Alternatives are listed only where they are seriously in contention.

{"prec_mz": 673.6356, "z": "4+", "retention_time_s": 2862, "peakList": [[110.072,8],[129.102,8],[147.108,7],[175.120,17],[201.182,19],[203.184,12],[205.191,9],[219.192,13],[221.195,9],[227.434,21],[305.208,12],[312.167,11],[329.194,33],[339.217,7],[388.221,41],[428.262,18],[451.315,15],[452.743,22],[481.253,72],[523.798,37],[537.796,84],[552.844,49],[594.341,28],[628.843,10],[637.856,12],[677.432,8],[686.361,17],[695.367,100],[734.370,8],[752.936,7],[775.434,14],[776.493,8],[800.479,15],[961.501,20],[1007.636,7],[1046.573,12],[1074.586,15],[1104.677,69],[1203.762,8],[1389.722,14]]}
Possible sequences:
* (itraq8)-RAQDEGLLSDVVPFK(itraq8)VPGR 0.99
Modified residues: an iTRAQ 8-plex tag on the N-terminus and an iTRAQ 8-plex tag on K15
Intensity explained: 78%
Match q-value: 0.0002
Order not shown by the fragments: R1-D4, F14-K15, P17-G18
Annotated peaks:
b10++ 695.367
b7++ 537.796
b6++ 481.253
y7 1104.677
y7++ 552.844
b4++ 388.221
y3 329.194
b8++ 594.341
b5++ 452.743
b6 961.501
y4 428.262
y1 175.120
b10-H2O++ 686.361
y12-H2O++ 800.479
b7 1074.586
b4 775.434
b10 1389.722
b9++ 637.856
y3-NH3 312.167
b9-H2O++ 628.843
internal PFK(itraq8) 677.432
y8 1203.762
internal VPFK(itraq8) 776.493
y6 1007.636
y11++ 752.936

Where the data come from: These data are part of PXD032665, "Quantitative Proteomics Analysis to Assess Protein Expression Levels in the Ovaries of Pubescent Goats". Organism of origin: Capra hircus. Sample conditions: strain: Anhui white goat; material: ovary; itraq mix: prepubertal and pubertal ovaries. Digestion protease: trypsin. Recorded on Q Exactive HF.